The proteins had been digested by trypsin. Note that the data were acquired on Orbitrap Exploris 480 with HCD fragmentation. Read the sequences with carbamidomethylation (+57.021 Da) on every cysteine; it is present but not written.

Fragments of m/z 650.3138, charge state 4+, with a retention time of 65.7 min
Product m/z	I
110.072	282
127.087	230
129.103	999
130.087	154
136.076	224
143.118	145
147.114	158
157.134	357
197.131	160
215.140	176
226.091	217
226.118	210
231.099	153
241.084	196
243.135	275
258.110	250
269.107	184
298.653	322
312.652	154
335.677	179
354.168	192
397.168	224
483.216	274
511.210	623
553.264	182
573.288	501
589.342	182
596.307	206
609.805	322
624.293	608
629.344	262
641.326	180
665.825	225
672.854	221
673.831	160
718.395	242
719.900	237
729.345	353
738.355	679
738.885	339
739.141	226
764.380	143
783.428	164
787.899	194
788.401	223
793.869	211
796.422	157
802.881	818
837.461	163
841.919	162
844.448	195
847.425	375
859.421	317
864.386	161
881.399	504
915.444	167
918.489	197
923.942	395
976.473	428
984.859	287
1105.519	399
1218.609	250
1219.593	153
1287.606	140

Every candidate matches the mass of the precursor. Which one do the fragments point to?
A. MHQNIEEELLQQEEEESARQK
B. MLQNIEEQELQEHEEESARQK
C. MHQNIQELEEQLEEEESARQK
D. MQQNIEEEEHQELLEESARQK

Candidate C: MHQNIQELEEQLEEEESARQK.

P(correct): 99%
Peak assignments: 110.072 = immonium H; 129.103 = y1-18; 130.087 = y1-17; 147.114 = y1; 215.140 = internal EL-28; 243.135 = internal EL; 258.110 = internal QE; 269.107 = b2; 312.652 = b5(2+); 397.168 = b3; 483.216 = a4; 511.210 = b4; 553.264 = y9(2+); 573.288 = y14(3+); 589.342 = y5; 609.805 = y10(2+); 624.293 = b5; 673.831 = y11(2+); 718.395 = y6; 729.345 = y12-18(2+); 738.355 = y12(2+); 793.869 = y13-18(2+); 802.881 = y13(2+); 847.425 = y7; 859.421 = y14(2+); 881.399 = b7; 923.942 = y15(2+); 976.473 = y8; 1105.519 = y9; 1218.609 = y10